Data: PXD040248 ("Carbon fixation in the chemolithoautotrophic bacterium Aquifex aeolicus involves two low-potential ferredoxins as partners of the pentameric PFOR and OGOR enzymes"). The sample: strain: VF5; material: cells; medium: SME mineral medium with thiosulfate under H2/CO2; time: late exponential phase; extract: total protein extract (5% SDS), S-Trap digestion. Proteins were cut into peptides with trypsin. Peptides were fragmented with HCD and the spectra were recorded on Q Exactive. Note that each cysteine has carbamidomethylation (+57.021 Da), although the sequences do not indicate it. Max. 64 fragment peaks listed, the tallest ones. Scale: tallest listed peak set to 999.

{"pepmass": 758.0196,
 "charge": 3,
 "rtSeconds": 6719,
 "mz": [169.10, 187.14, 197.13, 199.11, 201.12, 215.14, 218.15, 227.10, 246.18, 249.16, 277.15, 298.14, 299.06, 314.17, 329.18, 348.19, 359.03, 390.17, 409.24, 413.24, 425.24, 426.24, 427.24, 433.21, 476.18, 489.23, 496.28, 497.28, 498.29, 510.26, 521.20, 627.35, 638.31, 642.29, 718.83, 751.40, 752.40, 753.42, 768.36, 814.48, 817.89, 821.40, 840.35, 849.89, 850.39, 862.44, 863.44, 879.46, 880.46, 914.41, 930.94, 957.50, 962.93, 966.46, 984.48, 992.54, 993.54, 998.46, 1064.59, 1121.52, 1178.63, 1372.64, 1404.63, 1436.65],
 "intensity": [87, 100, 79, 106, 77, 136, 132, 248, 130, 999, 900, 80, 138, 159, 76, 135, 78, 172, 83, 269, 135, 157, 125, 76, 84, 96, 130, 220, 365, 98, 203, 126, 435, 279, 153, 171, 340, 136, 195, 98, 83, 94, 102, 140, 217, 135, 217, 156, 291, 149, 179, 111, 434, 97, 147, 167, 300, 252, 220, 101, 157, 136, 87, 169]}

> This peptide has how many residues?
Residues: 19.

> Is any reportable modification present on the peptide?
Yes, specifically oxidation on M16.

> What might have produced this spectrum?
YLAPEYVGEEHYEVAM(ox)EVK
Certainty: 99%

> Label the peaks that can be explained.
246.18 y2, 249.16 a2, 277.15 b2, 298.14 internal APE, 348.19 b3, 390.17 internal PEY, 427.24 b4-H2O, 489.23 internal PEYV, 642.29 y16+++, 718.83 y12++, 768.36 y13++, 817.89 y14-CH4SO++, 821.40 y7, 849.89 y14++, 850.39 y14++ iso1, 914.41 y15++, 930.94 y16-CH4SO++, 962.93 y16++, 966.46 y8-H2O, 984.48 y8, 998.46 y17++, 1121.52 y9, 1372.64 y12-CH4SO, 1436.65 y12
Probably co-isolated: DGYNALQIGAYEAK, charge 2, m/z 756.87; its peaks: 218.15 y2, 510.26 y4, 521.20 b5, 638.31 y6, 751.40 y7, 879.46 y8, 992.54 y9